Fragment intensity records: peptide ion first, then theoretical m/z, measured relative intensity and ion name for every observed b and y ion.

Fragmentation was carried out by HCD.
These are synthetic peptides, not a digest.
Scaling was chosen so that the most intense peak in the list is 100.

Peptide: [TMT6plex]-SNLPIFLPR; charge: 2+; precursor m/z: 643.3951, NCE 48
175.1190	26	y1
272.1717	35	y2
317.2022	24	b1
385.2558	7	y3
431.2452	70	b2
532.3242	6	y4
544.3292	100	b3
641.3820	15	b4
645.4083	2	y5
742.4610	12	y6
754.4661	26	b5
855.5451	3	y7
901.5345	4	b6
969.5880	2	y8

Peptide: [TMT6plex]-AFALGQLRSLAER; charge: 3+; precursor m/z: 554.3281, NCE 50
175.1190	100	y1
301.2073	59	b1
304.1616	7	y2
366.2116	1	y6++
375.1987	13	y3
422.7536	1	y7++
448.2757	78	b2
488.2827	8	y4
515.2936	2	y9++
519.3129	78	b3
543.8347	6	b8++
575.3148	21	y5
587.3507	2	b9++
632.3969	15	b4
643.8928	1	b10++
689.4184	11	b5
817.4769	6	b6
930.5610	1	b7

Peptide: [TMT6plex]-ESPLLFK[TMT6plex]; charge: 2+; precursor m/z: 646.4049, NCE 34
359.2128	89	b1
376.2757	60	y1
446.2448	88	b2
523.3442	60	y2
636.4282	36	y3
656.3817	37	b4
749.5123	15	y4
769.4657	56	b5
846.5651	100	y5
916.5341	32	b6
933.5970	70	y6

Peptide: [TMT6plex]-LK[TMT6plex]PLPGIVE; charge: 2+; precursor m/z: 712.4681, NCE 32
148.0604	3	y1
247.1288	8	y2
343.2543	4	b1
455.8281	34	b4++
504.3545	2	b5++
514.2871	18	y5
532.8652	52	b6++
589.4073	100	b7++
638.9415	65	b8++
700.5121	18	b2
724.4240	4	y7
797.5649	2	b3
910.6490	26	b4
1064.7233	6	b6
1081.6819	3	y8
1177.8073	9	b7

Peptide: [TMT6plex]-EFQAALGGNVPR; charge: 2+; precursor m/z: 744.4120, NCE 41
175.1190	33	y1
272.1717	68	y2
300.1666	7	y6++
359.2128	100	b1
371.2401	12	y3
485.2831	5	y4
506.2812	41	b2
542.3045	8	y5
599.3260	21	y6
634.3398	75	b3
705.3769	72	b4
712.4100	15	y7
776.4140	95	b5
783.4471	23	y8
854.4843	28	y9
889.4981	23	b6
946.5195	12	b7
982.5428	17	y10
1003.5410	16	b8
1117.5840	25	b9
1129.6113	33	y11
1216.6523	2	b10

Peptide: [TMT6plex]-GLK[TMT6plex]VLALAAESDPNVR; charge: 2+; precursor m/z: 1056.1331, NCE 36
175.1190	6	y1
274.1874	2	y2
287.1917	2	b1
400.2757	3	b2
485.2831	100	y4
612.9258	2	b8++
648.4444	1	b9++
687.3420	2	y6
712.9657	2	b10++
757.5336	9	b3
813.9952	5	b12++
856.6021	7	b4
919.5430	1	b14++
958.4589	1	y9
969.6861	6	b5
1040.7233	6	b6
1071.5430	1	y10
1142.5801	1	y11
1153.8073	4	b7
1224.8444	3	b8
1255.6641	1	y12
1295.8815	2	b9
1424.9241	2	b10
1626.9830	5	b12

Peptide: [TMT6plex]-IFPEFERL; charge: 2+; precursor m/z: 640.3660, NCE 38
132.1019	3	y1
288.2030	35	y2
343.2543	100	b1
395.7083	4	y6++
417.2456	4	y3
490.3227	98	b2
564.3140	37	y4
574.8187	24	b7++
587.3754	3	b3
716.4180	87	b4
790.4094	64	y6
863.4865	25	b5
937.4778	56	y7
992.5291	26	b6

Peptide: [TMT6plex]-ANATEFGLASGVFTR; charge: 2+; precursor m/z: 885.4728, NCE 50
175.1190	84	y1
276.1666	15	y2
301.2073	88	b1
415.2502	100	b2
423.2350	8	y3
486.2874	49	b3
522.3035	4	y4
579.3250	7	y5
587.3350	43	b4
666.3569	5	y6
716.3776	77	b5
737.3940	4	y7
850.4781	1	y8
863.4460	22	b6
907.4996	2	y9
920.4675	43	b7
1033.5516	3	b8
1054.5680	3	y10

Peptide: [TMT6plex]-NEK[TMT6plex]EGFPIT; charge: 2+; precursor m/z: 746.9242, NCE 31
233.1496	2	y2
330.2024	13	y3
344.2131	3	b1
473.2557	5	b2
477.2708	1	y4
480.2817	14	b4++
508.7925	17	b5++
582.3267	100	b6++
630.8531	30	b7++
687.3951	56	b8++
830.5136	1	b3
959.5562	2	b4
1016.5777	5	b5
1020.5927	2	y7
1149.6353	1	y8
1163.6461	14	b6

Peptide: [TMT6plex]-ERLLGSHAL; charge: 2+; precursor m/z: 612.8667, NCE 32
132.1019	2	y1
203.1390	5	y2
340.1979	8	y3
359.2128	4	b1
399.7554	2	b5++
427.2299	2	y4
443.2714	6	b6++
484.2514	2	y5
511.8009	100	b7++
515.3139	2	b2
547.3194	86	b8++
597.3355	3	y6
628.3979	2	b3
710.4196	2	y7
741.4821	4	b4
798.5035	3	b5
866.5207	3	y8
885.5355	5	b6
1022.5944	3	b7